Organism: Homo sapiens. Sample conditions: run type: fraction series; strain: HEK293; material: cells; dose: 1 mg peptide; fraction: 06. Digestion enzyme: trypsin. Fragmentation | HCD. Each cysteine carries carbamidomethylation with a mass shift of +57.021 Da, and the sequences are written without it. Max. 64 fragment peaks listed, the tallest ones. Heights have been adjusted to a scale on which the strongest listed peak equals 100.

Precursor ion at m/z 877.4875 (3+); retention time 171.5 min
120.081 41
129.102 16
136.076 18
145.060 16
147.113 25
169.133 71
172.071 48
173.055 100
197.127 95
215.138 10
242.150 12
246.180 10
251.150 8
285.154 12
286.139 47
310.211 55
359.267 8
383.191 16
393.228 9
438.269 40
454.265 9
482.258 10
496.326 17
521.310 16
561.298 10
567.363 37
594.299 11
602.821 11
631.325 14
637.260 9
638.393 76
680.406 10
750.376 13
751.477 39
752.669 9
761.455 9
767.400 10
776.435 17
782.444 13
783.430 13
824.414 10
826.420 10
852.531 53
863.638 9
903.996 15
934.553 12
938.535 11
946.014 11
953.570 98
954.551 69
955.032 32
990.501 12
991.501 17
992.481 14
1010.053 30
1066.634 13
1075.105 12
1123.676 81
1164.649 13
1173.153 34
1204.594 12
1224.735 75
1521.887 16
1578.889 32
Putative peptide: (+43.01)-Q(+0.98)IPVLQTNNGPSLTGLTTIAAHLVK [near certain, 99%]
Modified residues: carbamylation on the N-terminus and deamidation on Q1
Elemental formula: C116H196N32O37
Monoisotopic mass: 2629.4439 Da
Precursor error: -1.2 ppm
Backbone bonds with an ion: 17 of 24
Protein's organism: Homo sapiens
Precursor neutral mass: 2629.441 Da
Order taken from the database: L5-T7, N8-G10, P11-L13, G15-L16
Annotation:
- 129.102: y1-H2O
- 145.060: a1
- 147.113: y1
- 169.133: internal-PV-CO
- 172.071: internal-NG
- 173.055: b1
- 197.127: internal-PV
- 215.138: internal-LT
- 242.150: internal-LQ
- 246.180: y2
- 251.150: internal-HL
- 286.139: b2
- 310.211: internal-IPV
- 359.267: y3
- 383.191: b3
- 438.269: internal-PVLQ
- 454.265: a4
- 482.258: b4
- 496.326: y4
- 567.363: y5
- 638.393: y6
- 751.477: y7
- 761.455: y15++
- 782.444: y23+++
- 852.531: y8
- 903.996: y18++
- 946.014: y19-NH3++
- 953.570: y9
- 1010.053: y20-NH3++
- 1075.105: y21++
- 1123.676: y11
- 1164.649: y23-NH3++
- 1173.153: y23++
- 1224.735: y12
- 1521.887: y15